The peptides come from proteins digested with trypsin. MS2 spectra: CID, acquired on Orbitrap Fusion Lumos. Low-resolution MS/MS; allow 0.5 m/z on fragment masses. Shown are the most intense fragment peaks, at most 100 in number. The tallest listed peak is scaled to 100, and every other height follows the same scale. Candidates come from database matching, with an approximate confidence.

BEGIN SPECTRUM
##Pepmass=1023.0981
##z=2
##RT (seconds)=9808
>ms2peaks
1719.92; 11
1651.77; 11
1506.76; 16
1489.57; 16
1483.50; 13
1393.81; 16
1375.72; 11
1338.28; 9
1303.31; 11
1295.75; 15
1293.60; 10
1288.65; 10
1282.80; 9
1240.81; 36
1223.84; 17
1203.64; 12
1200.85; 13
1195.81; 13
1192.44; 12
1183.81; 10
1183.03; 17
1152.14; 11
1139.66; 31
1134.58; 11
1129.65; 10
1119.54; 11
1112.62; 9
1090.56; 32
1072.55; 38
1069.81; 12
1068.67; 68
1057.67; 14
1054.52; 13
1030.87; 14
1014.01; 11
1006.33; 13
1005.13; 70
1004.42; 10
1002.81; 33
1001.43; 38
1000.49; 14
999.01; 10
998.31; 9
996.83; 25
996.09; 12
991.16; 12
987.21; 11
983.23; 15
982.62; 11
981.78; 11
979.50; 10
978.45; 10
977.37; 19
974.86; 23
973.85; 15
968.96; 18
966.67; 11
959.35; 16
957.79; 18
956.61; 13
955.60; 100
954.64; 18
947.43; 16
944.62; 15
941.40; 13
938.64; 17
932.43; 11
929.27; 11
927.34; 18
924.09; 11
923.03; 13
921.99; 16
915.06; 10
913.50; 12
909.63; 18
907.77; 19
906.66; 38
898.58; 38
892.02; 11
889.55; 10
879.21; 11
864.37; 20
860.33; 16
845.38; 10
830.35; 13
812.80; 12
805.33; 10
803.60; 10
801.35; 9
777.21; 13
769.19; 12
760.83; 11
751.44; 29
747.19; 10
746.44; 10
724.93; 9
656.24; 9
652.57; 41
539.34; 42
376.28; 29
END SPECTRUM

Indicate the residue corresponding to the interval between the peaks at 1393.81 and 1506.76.
The gap equals 112.95 and corresponds to leucine or isoleucine (L/I), which has a residue mass of 113.08.

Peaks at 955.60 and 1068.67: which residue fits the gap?
The residue mass of leucine or isoleucine (L/I) is 113.08, which matches the gap of 113.07.

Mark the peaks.
376.28 is y(1), 539.34 is y(2), 652.57 is y(3), 751.44 is y(4), 898.58 is y(5), 955.60 is y(6), 1068.67 is y(7), 1139.66 is y(8), 1240.81 is y(9), 966.67 is y(16)^2, 906.66 is b(9), 1090.56 is b(11), 1393.81 is b(14), 1506.76 is b(15), 1072.55 is b(11)-H2O, 1129.65 is b(12)-H2O, 1375.72 is b(14)-H2O, 1014.01 is precursor-H2O^2, 907.77 is b(9) iso1, 956.61 is y(6) iso1, 1069.81 is y(7) iso1

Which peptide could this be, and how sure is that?
IIGFSTSVTALGFVLYK(+229.16) (0.99)

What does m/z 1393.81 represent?
m/z 1393.81 corresponds to b(14), i.e. the first 14 residues (IIGFSTSVTALGFV), charge 1+.

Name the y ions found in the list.
y1, y2, y3, y4, y5, y6, y7, y8, y9 and y16.

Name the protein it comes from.
Amine oxidase [flavin-containing] A (MAOA, P21397), residues 504 to 520.